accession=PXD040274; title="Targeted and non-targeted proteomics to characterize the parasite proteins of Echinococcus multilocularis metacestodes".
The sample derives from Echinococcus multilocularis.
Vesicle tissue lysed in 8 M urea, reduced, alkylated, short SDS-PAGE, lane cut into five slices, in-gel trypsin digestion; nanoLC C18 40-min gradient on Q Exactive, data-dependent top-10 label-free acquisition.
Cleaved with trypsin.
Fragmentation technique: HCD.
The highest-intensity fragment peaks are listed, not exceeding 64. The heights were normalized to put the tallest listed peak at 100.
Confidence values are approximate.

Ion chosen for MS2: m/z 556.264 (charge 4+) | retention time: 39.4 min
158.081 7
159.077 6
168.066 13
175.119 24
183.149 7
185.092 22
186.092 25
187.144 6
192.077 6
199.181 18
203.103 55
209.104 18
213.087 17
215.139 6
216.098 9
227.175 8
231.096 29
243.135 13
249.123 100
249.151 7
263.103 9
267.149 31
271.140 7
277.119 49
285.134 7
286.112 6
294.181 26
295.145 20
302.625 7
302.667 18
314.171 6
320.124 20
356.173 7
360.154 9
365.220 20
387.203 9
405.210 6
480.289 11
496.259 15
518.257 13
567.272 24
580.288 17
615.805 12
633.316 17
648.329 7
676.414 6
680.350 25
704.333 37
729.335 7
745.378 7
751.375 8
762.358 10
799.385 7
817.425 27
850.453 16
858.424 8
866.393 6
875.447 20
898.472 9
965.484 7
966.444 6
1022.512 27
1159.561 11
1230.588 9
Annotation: {"a2": 249.12, "int(NGV)": 271.14, "b2": 277.12, "int(NNG)": 286.11, "y2": 294.18, "int(AHF)": 356.17, "b3-H2O": 360.15, "y3": 365.22, "y4": 496.26, "y9++": 580.29, "y10++": 615.81, "y5": 633.32, "y6": 762.36, "y14-NH3++": 799.39, "y15++": 858.42, "y7": 875.45, "y8": 1022.51, "y9": 1159.56, "y10": 1230.59}
Likeliest peptide: FETETNNGVAHFLEHMAFK
Confidence: 99%
PTMs: none; Monoisotopic mass: 2221.0262 Da; Share of listed intensity explained: 37%; Bond coverage: 11 of 18; Protein match: Mitochondrial-processing peptidase subunit beta (EmuJ_000113700, A0A087VZ00); Protein's organism: Echinococcus multilocularis; Neutral mass: 2221.027 Da; Stretches of unproven order: F1-E2, T3-E4, T5-V9, F18-K19
Probably mixed in: FDGILGMGFR [z=2] - y1 175.12, b2 263.10, b3 320.12, y5 567.27, y6 680.35, y8 850.45, y9 965.48